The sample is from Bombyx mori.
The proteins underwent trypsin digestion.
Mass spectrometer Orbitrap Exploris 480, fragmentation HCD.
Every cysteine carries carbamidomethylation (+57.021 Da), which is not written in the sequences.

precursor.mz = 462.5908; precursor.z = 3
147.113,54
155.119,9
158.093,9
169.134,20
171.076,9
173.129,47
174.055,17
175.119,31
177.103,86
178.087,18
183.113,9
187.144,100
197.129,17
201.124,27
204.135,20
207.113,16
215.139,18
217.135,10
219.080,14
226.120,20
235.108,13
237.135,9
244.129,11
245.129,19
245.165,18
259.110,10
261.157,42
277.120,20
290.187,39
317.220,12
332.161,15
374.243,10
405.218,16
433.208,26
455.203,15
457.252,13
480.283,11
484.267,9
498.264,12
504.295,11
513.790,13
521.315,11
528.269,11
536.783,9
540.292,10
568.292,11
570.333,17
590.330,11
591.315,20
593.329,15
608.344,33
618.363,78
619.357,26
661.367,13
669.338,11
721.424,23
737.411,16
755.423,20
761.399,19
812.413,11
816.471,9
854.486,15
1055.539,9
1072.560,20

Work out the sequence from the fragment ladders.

Given a precursor m/z of 462.5908 and a charge of 3+, the neutral mass equals 1384.751 Da.

In the y series, reading runs from the C-terminus and begins at water plus a proton (19.018):
y1 147.113: +128.095 = K
y2 261.157: +114.044 = N
y3 374.243: +113.086 = L/I
y4 521.315: +147.072 = F
y5 618.363: +97.048 = P
y6 755.423: +137.060 = H
y7 854.486: +99.063 = V
y ion 1072.560: +218.074 = possibly A + M(+15.99), or M + S
Mass difference, last y ion to MH+: 313.20 = unidentified residues

Putting the steps together: <gap 313.20><gap 218.074>VHPFLNK. This is not a full sequence. Any L could be I.

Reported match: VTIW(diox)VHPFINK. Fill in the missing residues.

313.20 = VTI (calculated 313.200)
218.074 = W(diox) (calculated 218.069)
Calculated mass 1384.750 Da; observed 1384.751 Da.

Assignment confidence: very likely
Fragment ions:
ion	m/z
y1	147.113
a2	173.129
b2-H2O	183.113
b2	201.124
y2-NH3	244.129
y2	261.157
y3	374.243
int TIW(diox)	433.208
int W(diox)VH	455.203
y4	521.315
y8-NH3++	528.269
y8++	536.783
int IW(diox)VH	568.292
y9++	593.329
y5	618.363
y6	755.423
y7	854.486
y8-NH3	1055.539
y8	1072.560